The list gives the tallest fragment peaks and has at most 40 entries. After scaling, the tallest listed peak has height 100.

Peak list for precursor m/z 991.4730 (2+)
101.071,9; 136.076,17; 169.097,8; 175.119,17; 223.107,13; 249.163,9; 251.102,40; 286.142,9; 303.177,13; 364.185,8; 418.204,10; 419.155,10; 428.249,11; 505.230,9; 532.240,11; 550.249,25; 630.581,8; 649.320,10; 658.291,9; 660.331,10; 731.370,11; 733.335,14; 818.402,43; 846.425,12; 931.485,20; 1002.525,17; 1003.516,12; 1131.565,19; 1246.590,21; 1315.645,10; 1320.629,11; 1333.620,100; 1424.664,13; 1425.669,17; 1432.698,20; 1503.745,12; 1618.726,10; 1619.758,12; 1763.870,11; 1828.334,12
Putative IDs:
1) SYIDAVSDEALSAEIDAGR 99%
Mods: none | Chemical formula: C83H132N22O34 | Theoretical neutral mass: 1980.9276 Da | Precursor error: +1.9 ppm | Backbone bonds with an ion: 15 of 18 | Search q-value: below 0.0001
Peaks accounted for: 136.076: imm. Y | 175.119: y1 | 223.107: a2 | 251.102: b2 | 286.142: int(DAV) | 303.177: y3 | 364.185: b3 | 418.204: y4 | 532.240: b5-H2O | 550.249: b5 | 649.320: b6 | 660.331: y6 | 731.370: y7 | 818.402: y8 | 931.485: y9 | 1002.525: y10 | 1131.565: y11 | 1246.590: y12 | 1333.620: y13 | 1432.698: y14 | 1503.745: y15

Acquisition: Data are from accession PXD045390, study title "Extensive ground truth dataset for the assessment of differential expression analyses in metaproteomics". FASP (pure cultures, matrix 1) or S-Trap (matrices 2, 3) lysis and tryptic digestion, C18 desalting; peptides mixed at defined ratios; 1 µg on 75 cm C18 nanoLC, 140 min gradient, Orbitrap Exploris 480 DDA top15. Proteins were subjected to digestion with trypsin. Spectra from Orbitrap Exploris 480, fragmentation method HCD.